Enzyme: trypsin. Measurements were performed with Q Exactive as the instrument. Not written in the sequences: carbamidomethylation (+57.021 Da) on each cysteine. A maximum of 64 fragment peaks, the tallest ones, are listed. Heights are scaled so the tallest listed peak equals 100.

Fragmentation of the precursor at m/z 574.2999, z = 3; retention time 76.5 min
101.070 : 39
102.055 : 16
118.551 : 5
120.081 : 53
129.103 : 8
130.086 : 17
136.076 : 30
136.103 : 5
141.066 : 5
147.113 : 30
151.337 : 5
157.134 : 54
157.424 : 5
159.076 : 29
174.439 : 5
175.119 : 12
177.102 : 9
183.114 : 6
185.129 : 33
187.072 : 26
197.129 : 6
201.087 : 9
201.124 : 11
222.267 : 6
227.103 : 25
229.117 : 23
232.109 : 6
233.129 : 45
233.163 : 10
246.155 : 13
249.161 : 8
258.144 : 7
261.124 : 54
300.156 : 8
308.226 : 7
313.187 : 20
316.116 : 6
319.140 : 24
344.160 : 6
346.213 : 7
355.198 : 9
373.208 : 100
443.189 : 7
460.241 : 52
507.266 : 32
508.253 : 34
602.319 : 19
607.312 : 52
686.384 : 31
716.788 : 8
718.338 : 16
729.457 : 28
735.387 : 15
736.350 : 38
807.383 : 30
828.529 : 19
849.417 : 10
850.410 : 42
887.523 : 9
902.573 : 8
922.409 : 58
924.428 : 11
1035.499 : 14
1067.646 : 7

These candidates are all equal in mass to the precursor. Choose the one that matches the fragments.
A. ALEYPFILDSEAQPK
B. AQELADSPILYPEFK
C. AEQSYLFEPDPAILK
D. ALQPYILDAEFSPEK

The answer is D. A count of matched b and y ions gives 2 for A, 1 for B, 2 for C and 11 for D.

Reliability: 0.99
Annotated peaks:
mz,ion
101.070,imm. Q
102.055,imm. E
120.081,imm. F
129.103,y1-H2O
130.086,y1-NH3
136.076,imm. Y
147.113,y1
157.134,a2
159.076,DA-CO internal
185.129,b2
187.072,DA internal
201.087,AE internal
201.124,LD-CO internal
227.103,PE internal
229.117,LD internal
233.129,PY-CO internal
258.144,y2-H2O
261.124,PY internal
300.156,LDA internal
313.187,b3
316.116,DAE internal
355.198,y3-H2O
373.208,y3
460.241,y4
602.319,PYILD internal
607.312,y5
686.384,b6
718.338,y6-H2O
736.350,y6
807.383,y7
922.409,y8
1035.499,y9